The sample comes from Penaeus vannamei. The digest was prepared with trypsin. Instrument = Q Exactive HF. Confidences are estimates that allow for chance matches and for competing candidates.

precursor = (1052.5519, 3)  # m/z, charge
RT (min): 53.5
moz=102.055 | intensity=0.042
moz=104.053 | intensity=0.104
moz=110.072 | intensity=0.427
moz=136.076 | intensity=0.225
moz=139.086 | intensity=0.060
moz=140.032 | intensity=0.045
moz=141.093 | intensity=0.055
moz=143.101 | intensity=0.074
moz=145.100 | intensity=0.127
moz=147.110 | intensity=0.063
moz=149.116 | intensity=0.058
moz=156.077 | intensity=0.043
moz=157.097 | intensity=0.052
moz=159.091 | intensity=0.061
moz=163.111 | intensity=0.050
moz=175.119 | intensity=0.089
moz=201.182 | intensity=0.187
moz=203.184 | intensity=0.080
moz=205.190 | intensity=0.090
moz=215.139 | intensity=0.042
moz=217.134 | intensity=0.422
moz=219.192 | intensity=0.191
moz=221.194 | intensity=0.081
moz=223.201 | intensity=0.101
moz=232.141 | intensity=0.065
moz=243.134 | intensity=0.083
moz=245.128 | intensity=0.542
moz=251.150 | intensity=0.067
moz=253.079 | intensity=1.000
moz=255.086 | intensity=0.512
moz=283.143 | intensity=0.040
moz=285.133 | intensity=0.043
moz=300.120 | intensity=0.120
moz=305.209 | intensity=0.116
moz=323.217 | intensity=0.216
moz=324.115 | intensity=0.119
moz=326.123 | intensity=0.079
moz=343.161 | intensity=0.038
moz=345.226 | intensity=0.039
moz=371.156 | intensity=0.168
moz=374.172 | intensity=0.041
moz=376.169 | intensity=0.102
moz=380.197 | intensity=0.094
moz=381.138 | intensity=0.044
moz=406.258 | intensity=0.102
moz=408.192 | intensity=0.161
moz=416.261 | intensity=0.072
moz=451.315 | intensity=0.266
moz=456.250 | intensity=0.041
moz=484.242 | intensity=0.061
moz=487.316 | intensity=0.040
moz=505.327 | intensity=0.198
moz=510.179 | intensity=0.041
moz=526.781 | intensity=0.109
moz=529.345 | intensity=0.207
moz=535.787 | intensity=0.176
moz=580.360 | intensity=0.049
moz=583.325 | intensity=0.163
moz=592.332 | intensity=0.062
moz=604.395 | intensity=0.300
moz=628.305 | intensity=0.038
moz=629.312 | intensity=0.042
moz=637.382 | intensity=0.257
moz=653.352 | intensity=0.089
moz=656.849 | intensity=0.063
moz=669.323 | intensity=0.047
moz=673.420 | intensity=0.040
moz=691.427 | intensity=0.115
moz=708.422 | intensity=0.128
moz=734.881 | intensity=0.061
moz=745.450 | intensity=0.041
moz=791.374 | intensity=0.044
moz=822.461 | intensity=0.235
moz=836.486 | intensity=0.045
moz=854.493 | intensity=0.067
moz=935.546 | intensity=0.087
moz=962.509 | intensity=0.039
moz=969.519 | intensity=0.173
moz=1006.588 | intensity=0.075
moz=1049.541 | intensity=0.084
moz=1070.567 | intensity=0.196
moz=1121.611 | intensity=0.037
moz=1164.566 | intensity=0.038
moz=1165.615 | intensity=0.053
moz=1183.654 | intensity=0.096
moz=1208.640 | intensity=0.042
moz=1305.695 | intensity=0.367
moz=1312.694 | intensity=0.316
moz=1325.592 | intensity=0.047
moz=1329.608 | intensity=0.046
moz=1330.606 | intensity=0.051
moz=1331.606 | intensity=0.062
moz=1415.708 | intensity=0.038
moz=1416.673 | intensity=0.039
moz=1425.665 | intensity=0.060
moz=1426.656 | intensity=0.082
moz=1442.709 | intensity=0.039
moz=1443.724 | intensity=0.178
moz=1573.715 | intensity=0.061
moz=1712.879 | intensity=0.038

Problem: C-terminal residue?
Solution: Residue: lysine (K).

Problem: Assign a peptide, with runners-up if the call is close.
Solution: [+304.2054]-TVVSYDTLEMPFYPSDAINAGEK[+304.2054]
Match confidence: high

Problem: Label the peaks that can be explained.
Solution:
- y(10), 1305.695
- b(9), 1312.694
- b(3), 604.395
- y(1), 451.315
- y(3), 637.382
- y(5), 822.461
- imm Y, 136.076
- b(2), 505.327
- b(7), 1070.567
- b(10), 1443.724
- b(6), 969.519
- PSDA internal, 371.156
- PFY internal, 408.192
- y(4), 708.422
- PSD internal, 300.120
- b(4), 691.427
- imm M, 104.053
- MPF internal, 376.169
- b(1), 406.258
- b(8), 1183.654
- y(10)^2+, 653.352
- y(6), 935.546
- y(7), 1006.588
- b(5), 854.493
- PSDAI internal, 484.242
- y(11)^2+, 734.881
- y(2), 580.360
- b(5)-H2O, 836.486
- imm E, 102.055
- y(9), 1208.640
- LEM internal, 374.172
- b(2)-H2O, 487.316
- b(4)-H2O, 673.420
- y(13), 1712.879
- y(8), 1121.611

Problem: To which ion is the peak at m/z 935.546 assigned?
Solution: m/z 935.546 corresponds to y(6), i.e. the last 6 residues (INAGEK), charge 1+.

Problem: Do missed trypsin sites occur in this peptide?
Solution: The peptide contains none.